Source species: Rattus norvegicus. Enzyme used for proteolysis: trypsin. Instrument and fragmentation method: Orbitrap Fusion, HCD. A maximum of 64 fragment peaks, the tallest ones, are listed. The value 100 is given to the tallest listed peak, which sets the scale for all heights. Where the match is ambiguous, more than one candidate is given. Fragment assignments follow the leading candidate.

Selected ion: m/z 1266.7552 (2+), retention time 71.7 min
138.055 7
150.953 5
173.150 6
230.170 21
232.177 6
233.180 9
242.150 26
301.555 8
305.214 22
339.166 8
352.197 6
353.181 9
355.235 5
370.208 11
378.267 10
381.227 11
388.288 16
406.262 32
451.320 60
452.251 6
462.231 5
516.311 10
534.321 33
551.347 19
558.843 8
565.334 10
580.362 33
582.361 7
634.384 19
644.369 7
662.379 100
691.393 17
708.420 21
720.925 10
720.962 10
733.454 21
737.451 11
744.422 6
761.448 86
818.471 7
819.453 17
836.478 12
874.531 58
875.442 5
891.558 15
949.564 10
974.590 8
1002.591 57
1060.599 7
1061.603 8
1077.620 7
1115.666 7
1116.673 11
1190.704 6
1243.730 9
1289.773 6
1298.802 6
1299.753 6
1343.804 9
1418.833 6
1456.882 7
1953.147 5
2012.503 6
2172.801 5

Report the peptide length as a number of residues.
A total of 16 residues.

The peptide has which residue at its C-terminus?
K = lysine.

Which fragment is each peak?
451.32 is y1 | 580.36 is y2 | 708.42 is y3 | 836.48 is y4 | 949.56 is y5 | 1077.62 is y6 | 1190.70 is y7 | 1289.77 is y8 | 406.26 is b1 | 534.32 is b2 | 662.38 is b3 | 761.45 is b4 | 874.53 is b5 | 1002.59 is b6 | 1115.67 is b7 | 1243.73 is b8 | 1953.15 is b14 | 691.39 is y3-NH3 | 818.47 is y4-H2O | 819.45 is y4-NH3 | 1060.60 is y6-NH3 | 516.31 is b2-H2O | 644.37 is b3-H2O | 744.42 is b4-NH3 | 378.27 is a1 | 634.38 is a3 | 733.45 is a4 | 974.59 is a6 | 242.15 is internal-LQ | 355.24 is internal-LQL | 370.21 is internal-QLQ | 305.21 is whole tag | 1061.60 is y6-NH3 M+1

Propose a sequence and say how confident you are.
1) [+304.2071]-TQQVLQLQVLQLQQEK[+304.2071]	very high, 99%